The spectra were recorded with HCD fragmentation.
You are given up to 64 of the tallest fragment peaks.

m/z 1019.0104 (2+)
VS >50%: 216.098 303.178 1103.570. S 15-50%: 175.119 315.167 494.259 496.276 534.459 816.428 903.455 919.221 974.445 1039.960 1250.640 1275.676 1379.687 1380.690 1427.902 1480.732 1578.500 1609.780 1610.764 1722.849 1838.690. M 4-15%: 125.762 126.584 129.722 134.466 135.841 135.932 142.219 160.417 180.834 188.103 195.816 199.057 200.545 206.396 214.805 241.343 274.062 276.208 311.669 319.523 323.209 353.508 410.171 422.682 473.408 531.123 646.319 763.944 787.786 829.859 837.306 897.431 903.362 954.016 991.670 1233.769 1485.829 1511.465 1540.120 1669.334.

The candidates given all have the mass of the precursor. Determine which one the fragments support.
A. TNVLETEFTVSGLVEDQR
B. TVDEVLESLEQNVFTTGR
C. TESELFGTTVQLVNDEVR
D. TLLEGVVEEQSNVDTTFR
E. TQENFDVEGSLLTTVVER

TNVLETEFTVSGLVEDQR (A).

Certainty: very strong
Annotation:
175.119 → y1 +R
303.178 → y2 +Q
646.319 → y5 +VED
816.428 → y7 +GL
903.455 → y8 +S
1103.570 → y10 +TV
1250.640 → y11 +F
1379.687 → y12 +E
1480.732 → y13 +T
1609.780 → y14 +E
1722.849 → y15 +L
216.098 → b2 +TN
315.167 → b3 +V
188.103 → a2
1380.690 → y12 isotope